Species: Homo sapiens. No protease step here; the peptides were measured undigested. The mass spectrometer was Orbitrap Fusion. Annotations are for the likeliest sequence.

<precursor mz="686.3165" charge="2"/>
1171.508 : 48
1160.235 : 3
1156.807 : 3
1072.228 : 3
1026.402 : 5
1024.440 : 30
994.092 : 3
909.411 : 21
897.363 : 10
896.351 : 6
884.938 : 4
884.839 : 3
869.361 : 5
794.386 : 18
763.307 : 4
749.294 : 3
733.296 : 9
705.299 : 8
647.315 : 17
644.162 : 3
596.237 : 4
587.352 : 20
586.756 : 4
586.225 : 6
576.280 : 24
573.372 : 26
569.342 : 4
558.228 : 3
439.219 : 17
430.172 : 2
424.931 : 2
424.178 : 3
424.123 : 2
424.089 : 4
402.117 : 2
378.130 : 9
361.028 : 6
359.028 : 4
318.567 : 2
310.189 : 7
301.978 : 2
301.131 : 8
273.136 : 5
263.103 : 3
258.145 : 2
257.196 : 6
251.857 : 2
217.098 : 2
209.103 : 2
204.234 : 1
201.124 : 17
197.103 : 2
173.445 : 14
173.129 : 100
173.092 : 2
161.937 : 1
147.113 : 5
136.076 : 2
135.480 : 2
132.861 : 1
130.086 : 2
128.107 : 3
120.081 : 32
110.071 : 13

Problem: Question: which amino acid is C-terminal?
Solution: Residue: lysine (K).

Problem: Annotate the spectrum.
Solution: imm H = 110.071 | imm F = 120.081 | y1-NH3 = 130.086 | imm Y = 136.076 | y1 = 147.113 | a2 = 173.129 | b2 = 201.124 | internal AH = 209.103 | y2-H2O = 258.145 | internal FD = 263.103 | internal HY-CO = 273.136 | internal HY = 301.131 | internal FDD = 378.130 | internal HYE = 430.172 | y3 = 439.219 | y4 = 576.280 | y5 = 647.315 | y6 = 794.386 | y7 = 909.411 | y8 = 1024.440 | y9 = 1171.508

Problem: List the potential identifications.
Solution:
1) SIFDDFAHYEK (99%)

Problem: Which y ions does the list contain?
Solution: y1, y3, y4, y5, y6, y7, y8 and y9.